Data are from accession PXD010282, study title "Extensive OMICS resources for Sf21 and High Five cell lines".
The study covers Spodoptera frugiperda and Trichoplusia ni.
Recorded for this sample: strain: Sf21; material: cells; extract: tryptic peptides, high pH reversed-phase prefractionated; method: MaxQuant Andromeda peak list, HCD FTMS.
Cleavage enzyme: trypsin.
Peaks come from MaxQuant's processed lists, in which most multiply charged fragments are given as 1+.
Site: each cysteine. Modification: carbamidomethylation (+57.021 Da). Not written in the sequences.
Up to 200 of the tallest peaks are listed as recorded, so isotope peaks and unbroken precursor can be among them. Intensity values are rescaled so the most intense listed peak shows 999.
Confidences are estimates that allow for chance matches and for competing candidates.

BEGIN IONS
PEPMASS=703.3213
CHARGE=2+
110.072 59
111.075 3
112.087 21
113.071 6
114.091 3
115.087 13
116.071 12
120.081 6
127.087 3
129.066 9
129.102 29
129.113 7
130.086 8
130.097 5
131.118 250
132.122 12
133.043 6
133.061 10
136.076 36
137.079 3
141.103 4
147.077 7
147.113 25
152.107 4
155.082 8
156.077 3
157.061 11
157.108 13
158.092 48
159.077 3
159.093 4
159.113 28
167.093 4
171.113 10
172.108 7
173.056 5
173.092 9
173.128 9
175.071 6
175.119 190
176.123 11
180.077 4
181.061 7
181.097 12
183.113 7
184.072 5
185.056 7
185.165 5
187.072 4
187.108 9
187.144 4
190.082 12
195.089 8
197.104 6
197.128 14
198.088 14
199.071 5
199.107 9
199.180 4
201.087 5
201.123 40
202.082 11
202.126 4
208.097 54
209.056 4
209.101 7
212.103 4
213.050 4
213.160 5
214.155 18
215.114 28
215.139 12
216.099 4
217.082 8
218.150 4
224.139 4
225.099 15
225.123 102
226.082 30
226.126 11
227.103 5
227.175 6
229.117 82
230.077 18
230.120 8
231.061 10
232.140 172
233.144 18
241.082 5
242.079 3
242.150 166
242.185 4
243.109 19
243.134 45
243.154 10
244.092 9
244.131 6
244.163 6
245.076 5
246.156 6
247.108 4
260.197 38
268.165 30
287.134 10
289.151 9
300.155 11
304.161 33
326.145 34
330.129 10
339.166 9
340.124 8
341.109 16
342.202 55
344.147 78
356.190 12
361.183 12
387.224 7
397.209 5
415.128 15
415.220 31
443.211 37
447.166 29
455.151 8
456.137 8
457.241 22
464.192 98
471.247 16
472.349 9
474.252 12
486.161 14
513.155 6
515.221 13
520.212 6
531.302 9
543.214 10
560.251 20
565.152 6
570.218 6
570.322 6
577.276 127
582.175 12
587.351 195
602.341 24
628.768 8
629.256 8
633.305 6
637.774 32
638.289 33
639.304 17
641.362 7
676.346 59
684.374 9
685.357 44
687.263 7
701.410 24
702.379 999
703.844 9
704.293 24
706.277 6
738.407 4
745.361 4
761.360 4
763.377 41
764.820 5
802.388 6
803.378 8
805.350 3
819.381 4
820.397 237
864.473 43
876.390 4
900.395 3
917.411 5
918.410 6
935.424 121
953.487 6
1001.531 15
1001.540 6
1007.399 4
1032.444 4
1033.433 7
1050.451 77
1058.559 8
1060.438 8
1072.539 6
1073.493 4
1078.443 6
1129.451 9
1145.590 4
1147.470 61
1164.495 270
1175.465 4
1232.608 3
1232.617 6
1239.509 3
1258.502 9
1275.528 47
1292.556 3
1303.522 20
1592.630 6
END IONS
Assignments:
| m/z | ion |
|---|---|
| 175.119 | y1 +R |
| 304.161 | y2 +E |
| 464.192 | y3 +C |
| 577.276 | y4 +L |
| 676.346 | y5 +V |
| 763.377 | y6 +S |
| 820.397 | y7 +G |
| 935.424 | y8 +D |
| 1050.451 | y9 +D |
| 1164.495 | y10 +N |
| 1292.556 | y11 +Q |
| 242.150 | b2 +LQ |
| 356.190 | b3 +N |
| 157.108 | y1-H2O |
| 158.092 | y1-NH3 |
| 287.134 | y2-NH3 |
| 447.166 | y3-NH3 |
| 560.251 | y4-NH3 |
| 745.361 | y6-H2O |
| 802.388 | y7-H2O |
| 803.378 | y7-NH3 |
| 917.411 | y8-H2O |
| 1032.444 | y9-H2O |
| 1033.433 | y9-NH3 |
| 1147.470 | y10-NH3 |
| 1275.528 | y11-NH3 |
| 637.774 | y11-H2O^2 |
| 224.139 | b2-H2O |
| 225.123 | b2-NH3 |
| 339.166 | b3-NH3 |
| 214.155 | a2 |
| 159.113 | int. SV-CO |
| 173.056 | int. DG |
| 185.165 | int. VL-CO |
| 187.108 | int. SV |
| 202.082 | int. ND-CO |
| 213.160 | int. VL |
| 215.114 | int. QN-CO |
| 230.077 | int. ND |
| 231.061 | int. DD |
| 243.109 | int. QN |
| 244.131 | int. GSV |
| 112.087 | imm R-NH3 |
| 129.113 | imm R |
| 133.043 | imm C(cam) |
| 176.123 | y1+i |
| 226.126 | b2-NH3+i |
Candidate: LQNDDGSVLCER
Confidence in the match: firm
Modified residues: only the fixed ones | Molecular formula: C55H92N18O23S | Theoretical neutral mass: 1404.6303 Da | Precursor mass error: -1.6 ppm | Bond coverage: 11 of 11 | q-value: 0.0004 | Observed mass: 1404.628 Da